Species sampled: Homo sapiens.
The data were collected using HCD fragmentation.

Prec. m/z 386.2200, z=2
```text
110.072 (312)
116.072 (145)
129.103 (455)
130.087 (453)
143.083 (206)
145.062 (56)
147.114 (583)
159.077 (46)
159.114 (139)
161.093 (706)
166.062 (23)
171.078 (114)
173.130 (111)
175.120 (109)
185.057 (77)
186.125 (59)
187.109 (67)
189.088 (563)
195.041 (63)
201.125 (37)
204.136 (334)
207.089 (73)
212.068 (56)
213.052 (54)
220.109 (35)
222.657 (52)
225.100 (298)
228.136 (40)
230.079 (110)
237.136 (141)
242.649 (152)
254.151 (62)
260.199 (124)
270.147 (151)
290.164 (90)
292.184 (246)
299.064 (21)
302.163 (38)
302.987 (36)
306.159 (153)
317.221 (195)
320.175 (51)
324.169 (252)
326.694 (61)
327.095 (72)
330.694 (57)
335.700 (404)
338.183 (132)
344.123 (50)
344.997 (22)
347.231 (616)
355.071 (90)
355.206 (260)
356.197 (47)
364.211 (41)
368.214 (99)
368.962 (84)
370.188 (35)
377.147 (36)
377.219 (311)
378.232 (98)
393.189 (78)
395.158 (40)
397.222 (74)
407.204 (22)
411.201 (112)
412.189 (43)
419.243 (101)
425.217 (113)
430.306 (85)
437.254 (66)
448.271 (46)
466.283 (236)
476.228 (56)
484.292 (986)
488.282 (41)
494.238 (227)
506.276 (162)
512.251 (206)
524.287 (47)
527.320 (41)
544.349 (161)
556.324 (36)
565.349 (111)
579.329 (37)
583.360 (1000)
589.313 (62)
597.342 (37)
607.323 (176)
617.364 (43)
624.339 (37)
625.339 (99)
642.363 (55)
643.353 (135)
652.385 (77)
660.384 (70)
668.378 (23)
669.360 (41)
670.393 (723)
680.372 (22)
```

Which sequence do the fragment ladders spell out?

Precursor neutral mass is 770.425 Da (m/z 386.2200, charge state 2+).

We read the y series from the C-terminus, starting from water plus a proton (19.018):
y1 147.114: +128.096 = K
y2 260.199: +113.085 = L/I
y3 347.231: +87.032 = S
y4 484.292: +137.061 = H
y5 583.360: +99.068 = V
y6 670.393: +87.033 = S
Subtracting the last y ion from MH+: 101.04 = T

b series, N-terminal end first, starting from the mass of a proton (1.007):
b2 189.088: +188.081 = a gap, perhaps G + M, or S + T
b4 425.217: +236.129 = a gap, perhaps H + V
b5 512.251: +87.034 = S
b6 625.339: +113.088 = L/I
From the end of the b ladder to the whole peptide (MH+, less water): 128.08 = K

The match is TSVHSIK (calculated mass 770.429 Da). Caveat: nothing in these steps tells L from I.

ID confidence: fairly high
Interpreted peaks:
imm(H) 110.072
y1-18 129.103
y1-17 130.087
y1 147.114
internal SV-28 159.114
a2 161.093
b2-18 171.078
internal SI-28 173.130
internal SV 187.109
b2 189.088
internal SI 201.125
internal HS-18 207.089
internal HS 225.100
internal VH 237.136
y4^2+ 242.649
y2 260.199
b3-18 270.147
y5^2+ 292.184
internal SVH-18 306.159
internal HSI-18 320.175
internal SVH 324.169
y6-18^2+ 326.694
y6^2+ 335.700
internal HSI 338.183
y3 347.231
parent-18^2+ 377.219
a4 397.222
b4-18 407.204
internal SVHS 411.201
b4 425.217
internal VHSI 437.254
y4-18 466.283
y4 484.292
b5-18 494.238
b5 512.251
y5-18 565.349
y5 583.360
a6 597.342
b6-18 607.323
b6 625.339
y6-18 652.385
y6 670.393